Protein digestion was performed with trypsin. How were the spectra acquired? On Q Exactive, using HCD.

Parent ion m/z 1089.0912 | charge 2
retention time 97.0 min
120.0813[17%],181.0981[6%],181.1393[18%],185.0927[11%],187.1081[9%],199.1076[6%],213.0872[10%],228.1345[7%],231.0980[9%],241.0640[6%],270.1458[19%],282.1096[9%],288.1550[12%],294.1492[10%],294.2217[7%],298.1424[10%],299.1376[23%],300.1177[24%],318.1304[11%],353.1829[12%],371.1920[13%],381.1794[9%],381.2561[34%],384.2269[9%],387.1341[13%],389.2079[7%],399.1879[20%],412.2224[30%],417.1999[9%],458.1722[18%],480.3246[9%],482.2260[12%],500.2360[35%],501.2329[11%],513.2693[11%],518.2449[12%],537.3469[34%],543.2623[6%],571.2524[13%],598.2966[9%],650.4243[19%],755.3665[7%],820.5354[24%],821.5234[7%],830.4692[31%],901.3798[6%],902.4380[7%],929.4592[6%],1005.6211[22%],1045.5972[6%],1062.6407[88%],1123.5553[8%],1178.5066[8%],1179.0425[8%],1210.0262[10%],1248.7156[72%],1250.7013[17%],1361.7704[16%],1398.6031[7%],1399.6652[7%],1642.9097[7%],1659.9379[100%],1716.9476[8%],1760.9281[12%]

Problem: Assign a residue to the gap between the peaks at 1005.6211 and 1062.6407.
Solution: gap=57.0196; residue=glycine (G); residue mass=57.0215

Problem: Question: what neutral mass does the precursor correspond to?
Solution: 2176.168 Da, obtained as 2 × (m/z − 1.00728).

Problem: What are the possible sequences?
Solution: ETSVTPSNLWGGQGLLGVSIR(+6) [very high, 99%]

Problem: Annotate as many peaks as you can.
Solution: {"int. TP-H2O": 181.10, "y1+": 181.14, "int. PS": 185.09, "int. SV": 187.11, "int. TP": 199.11, "b2-H2O+": 213.09, "int. NL": 228.13, "b2+": 231.10, "int. TSV-H2O": 270.15, "int. TSV": 288.16, "y2+": 294.22, "int. PSN": 299.14, "b3-H2O+": 300.12, "b3+": 318.13, "y3+": 381.26, "b4-H2O+": 399.19, "int. PSNL": 412.22, "b4+": 417.20, "y4+": 480.32, "b5-H2O+": 500.24, "b5+": 518.24, "y5+": 537.35, "int. PSNLW": 598.30, "y6+": 650.42, "y8+": 820.54, "y16++": 830.47, "b9+": 929.46, "y10+": 1005.62, "y11+": 1062.64, "y12+": 1248.72, "y16-NH3+": 1642.91, "y16+": 1659.94}

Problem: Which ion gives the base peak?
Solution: You are looking at y16+ at m/z 1659.9379, which corresponds to the last 16 residues (PSNLWGGQGLLGVSIR), charge 1+.

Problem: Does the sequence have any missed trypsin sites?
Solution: None.

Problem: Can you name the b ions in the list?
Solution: b2, b3, b4, b5 and b9.